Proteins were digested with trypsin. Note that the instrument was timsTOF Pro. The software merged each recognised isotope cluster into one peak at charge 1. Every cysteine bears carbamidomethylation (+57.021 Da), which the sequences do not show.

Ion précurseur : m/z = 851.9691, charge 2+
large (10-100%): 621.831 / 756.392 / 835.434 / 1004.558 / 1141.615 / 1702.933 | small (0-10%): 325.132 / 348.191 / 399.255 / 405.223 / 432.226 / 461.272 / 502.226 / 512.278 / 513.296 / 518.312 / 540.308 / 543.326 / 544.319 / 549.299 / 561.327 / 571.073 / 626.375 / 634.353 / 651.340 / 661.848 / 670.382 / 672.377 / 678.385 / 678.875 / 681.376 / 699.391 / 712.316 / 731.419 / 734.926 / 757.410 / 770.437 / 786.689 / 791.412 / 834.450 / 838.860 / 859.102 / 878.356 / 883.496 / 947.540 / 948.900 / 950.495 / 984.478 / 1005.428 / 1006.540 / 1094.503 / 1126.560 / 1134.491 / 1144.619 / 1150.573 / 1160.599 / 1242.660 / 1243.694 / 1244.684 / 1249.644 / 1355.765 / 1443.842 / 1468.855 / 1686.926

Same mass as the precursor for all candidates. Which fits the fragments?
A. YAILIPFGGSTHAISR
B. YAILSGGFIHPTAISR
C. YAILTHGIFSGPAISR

Choose C, YAILTHGIFSGPAISR.

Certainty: 99%
Fragment matches: y5 543.326, y8 +FSG 834.450, y9 +I 947.540, y10 +G 1004.558, y11 +H 1141.615, y12 +T 1242.660, y12 2+ 621.831, y13 +L 1355.765, y13 2+ 678.385, y14 +I 1468.855, y14 2+ 734.926, y15 2+ +A 770.437, b3 +YAI 348.191, b4 +L 461.272, b6 +TH 699.391, b7 +G 756.392, b11 1160.599, b5-H2O 544.319, b6-H2O 681.376, precursor 1702.933